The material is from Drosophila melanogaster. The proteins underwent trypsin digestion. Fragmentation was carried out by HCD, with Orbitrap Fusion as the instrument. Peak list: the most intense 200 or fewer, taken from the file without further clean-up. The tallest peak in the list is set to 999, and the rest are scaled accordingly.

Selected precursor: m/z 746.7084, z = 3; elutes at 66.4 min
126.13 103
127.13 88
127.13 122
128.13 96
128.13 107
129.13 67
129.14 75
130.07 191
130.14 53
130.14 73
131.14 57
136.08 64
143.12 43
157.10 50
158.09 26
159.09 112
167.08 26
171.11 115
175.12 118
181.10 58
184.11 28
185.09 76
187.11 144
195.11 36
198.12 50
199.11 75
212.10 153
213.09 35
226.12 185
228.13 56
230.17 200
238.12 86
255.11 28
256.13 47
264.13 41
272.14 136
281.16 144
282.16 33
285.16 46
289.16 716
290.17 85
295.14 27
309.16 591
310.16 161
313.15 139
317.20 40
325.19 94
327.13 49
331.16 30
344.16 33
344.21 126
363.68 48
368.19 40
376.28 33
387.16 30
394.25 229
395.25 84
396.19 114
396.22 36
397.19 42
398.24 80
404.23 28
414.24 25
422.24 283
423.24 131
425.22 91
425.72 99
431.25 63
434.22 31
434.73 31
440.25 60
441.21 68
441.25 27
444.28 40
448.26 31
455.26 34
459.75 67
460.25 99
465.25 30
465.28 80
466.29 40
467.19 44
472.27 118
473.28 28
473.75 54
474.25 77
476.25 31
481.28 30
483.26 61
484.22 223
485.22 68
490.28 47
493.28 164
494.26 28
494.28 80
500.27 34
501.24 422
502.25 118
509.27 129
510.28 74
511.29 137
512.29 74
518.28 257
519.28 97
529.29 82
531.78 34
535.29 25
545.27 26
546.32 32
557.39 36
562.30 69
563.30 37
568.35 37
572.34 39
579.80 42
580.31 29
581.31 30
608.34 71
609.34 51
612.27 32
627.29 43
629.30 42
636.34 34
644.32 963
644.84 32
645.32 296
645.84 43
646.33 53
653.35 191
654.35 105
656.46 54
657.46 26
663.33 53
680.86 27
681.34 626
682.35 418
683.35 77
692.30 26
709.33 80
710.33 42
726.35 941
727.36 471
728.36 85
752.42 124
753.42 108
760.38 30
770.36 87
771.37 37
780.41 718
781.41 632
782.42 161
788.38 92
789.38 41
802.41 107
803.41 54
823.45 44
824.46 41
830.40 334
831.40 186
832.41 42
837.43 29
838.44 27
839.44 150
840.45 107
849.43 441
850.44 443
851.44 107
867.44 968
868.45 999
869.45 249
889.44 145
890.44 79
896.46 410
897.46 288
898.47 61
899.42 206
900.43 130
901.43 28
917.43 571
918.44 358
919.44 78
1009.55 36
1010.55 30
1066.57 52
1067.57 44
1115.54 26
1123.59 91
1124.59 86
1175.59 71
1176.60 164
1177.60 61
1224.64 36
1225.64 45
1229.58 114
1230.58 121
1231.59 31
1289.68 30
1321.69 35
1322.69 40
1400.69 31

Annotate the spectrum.
175.12 -> y1 +R; 289.16 -> y2 +N; 501.24 -> y4 +PD; 629.30 -> y5 +Q; 726.35 -> y6 +P; 363.68 -> y6²⁺; 839.44 -> y7 +L; 896.46 -> y8 +G; 1009.55 -> y9 +I; 1066.57 -> y10 +G; 1123.59 -> y11 +G; 562.30 -> y11²⁺; 1224.64 -> y12 +T; 1321.69 -> y13 +P; 344.21 -> b1 +(tmt)-N; 472.27 -> b2 +Q; 529.29 -> b3 +G; 644.32 -> b4 +D; 830.40 -> b5 +W; 917.43 -> b6 +S; 1115.54 -> b8 +PT; 1229.58 -> b10 +GG; 158.09 -> y1-NH3; 272.14 -> y2-NH3; 387.16 -> y3-NH3; 484.22 -> y4-NH3; 612.27 -> y5-NH3; 709.33 -> y6-NH3; 511.29 -> b3-H2O; 627.29 -> b4-NH3; 899.42 -> b6-H2O; 444.28 -> a2; 802.41 -> a5; 889.44 -> a6; 228.13 -> internal-GGI; 238.12 -> internal-PTG-H2O; 256.13 -> internal-PTG; 285.16 -> internal-GGIG; 313.15 -> internal-PTGG; 327.13 -> internal-PDN; 396.22 -> internal-GLPQ; 483.26 -> internal-PTGGIG; 159.09 -> immonium W; 230.17 -> intact tag; 126.13 -> reporter; 127.13 -> reporter; 127.13 -> reporter; 128.13 -> reporter; 128.13 -> reporter; 129.13 -> reporter; 129.14 -> reporter; 130.14 -> reporter; 130.14 -> reporter; 131.14 -> reporter; 290.17 -> y2 iso1; 473.28 -> b2 iso1; 485.22 -> y4-NH3 iso1; 502.25 -> y4 iso1; 512.29 -> b3-H2O iso1; 645.32 -> b4 iso1; 646.33 -> b4 iso2; 710.33 -> y6-NH3 iso1; 727.36 -> y6 iso1; 728.36 -> y6 iso2; 803.41 -> a5 iso1; 831.40 -> b5 iso1; 832.41 -> b5 iso2; 840.45 -> y7 iso1; 890.44 -> a6 iso1; 897.46 -> y8 iso1; 898.47 -> y8 iso2; 900.43 -> b6-H2O iso1; 901.43 -> b6-H2O iso2; 918.44 -> b6 iso1; 919.44 -> b6 iso2; 1010.55 -> y9 iso1; 1067.57 -> y10 iso1; 1124.59 -> y11 iso1; 1225.64 -> y12 iso1; 1230.58 -> b10 iso1; 1231.59 -> b10 iso2; 1322.69 -> y13 iso1

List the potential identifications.
  (tmt)-NQGDWSPTGGIGLPQPDNR | 0.99

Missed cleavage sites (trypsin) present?
None present.

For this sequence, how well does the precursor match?
m/z calculated: 746.7082. Resulting error: +0.3 ppm.

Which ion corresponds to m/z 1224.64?
m/z 1224.64 is assigned as y12, that is, the last 12 residues (TGGIGLPQPDNR), charge 1+.

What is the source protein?
LD12305p (Dmel\CG4115, Q9VGA3), residues 145 to 163.